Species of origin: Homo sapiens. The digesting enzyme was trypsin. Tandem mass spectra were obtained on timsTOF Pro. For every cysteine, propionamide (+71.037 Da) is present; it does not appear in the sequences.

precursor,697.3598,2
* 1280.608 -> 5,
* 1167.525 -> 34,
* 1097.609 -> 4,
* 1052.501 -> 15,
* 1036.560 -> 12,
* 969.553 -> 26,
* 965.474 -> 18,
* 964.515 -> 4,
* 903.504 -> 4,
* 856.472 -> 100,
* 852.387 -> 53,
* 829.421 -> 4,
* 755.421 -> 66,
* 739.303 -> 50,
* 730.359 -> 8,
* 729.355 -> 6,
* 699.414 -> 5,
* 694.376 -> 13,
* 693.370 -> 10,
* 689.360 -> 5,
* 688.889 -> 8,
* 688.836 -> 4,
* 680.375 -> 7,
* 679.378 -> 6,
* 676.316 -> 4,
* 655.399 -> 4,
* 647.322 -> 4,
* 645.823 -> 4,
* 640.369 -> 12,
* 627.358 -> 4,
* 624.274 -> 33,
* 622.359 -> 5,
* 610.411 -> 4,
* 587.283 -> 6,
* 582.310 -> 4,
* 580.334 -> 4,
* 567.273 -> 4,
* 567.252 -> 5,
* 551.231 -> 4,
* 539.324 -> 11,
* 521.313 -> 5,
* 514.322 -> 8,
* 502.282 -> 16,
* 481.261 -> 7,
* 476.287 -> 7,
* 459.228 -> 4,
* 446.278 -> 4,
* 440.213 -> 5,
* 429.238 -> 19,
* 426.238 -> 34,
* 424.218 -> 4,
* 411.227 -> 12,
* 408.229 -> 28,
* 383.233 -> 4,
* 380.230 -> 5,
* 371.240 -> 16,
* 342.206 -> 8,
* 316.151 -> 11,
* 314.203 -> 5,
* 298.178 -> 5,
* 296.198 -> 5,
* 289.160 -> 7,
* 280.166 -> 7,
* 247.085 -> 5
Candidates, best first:
* ILDSLLDGYDNR: 99%
Mods: none
Elemental formula: C60H96N16O22
Calculated monoisotopic mass: 1392.6885 Da
Error: +11.9 ppm
Explained intensity: 35%
Cleavages seen: 9 of 11
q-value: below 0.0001
Neutral mass: 1392.705 Da
Order taken from the database: Y9-D10, N11-R12
Peak annotations:
y2 +NR: 289.16
y4 +YD: 567.25
y5 +G: 624.27
y6 +D: 739.30
y7 +L: 852.39
y8 +L: 965.47
y9 +S: 1052.50
y10 +D: 1167.53
y11 +L: 1280.61
b3 +ILD: 342.21
b4 +S: 429.24
b6 +LL: 655.40
b4-H2O: 411.23
a3: 314.20
p-NH3^2: 688.84
LDS internal: 316.15